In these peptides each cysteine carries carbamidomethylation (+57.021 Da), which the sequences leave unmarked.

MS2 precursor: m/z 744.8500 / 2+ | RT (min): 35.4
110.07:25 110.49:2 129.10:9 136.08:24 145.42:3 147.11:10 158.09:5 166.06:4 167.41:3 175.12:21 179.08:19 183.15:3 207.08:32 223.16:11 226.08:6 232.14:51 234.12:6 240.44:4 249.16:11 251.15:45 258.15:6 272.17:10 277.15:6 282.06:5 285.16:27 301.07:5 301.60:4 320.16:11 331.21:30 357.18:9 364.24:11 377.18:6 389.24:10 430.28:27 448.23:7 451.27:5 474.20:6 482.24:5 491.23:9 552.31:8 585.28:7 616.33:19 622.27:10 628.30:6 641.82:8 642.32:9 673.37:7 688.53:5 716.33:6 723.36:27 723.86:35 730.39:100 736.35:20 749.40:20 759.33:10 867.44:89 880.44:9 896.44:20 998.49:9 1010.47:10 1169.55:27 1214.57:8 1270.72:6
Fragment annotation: 175.12 -> y1; 232.14 -> y2; 331.21 -> y3; 430.28 -> y4; 673.37 -> y6; 730.39 -> y7; 867.44 -> y8; 998.49 -> y9; 1169.55 -> y11; 585.28 -> y11^2+; 641.82 -> y12^2+; 207.08 -> b1; 320.16 -> b2; 377.18 -> b3; 491.23 -> b4; 622.27 -> b5; 759.33 -> b6; 158.09 -> y1-NH3; 474.20 -> b4-NH3; 179.08 -> a1; 736.35 -> parent-NH3^2+; 285.16 -> internal IGN; 110.07 -> immonium H; 136.08 -> immonium Y; 642.32 -> y12^2+ M+1
Peptide candidates:
* [+43.0058]-YIGNMHGNEVVGR | 90%
Modifications: carbamylation on the N-terminus
Calculated mass: 1487.6939 Da
Explained intensity: 61%
Protein match: Carboxypeptidase D (CPD, O75976)
Protein positions: 559-571

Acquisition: In terms of species, the sample is from Homo sapiens. Digested with trypsin. Fragmentation technique: HCD.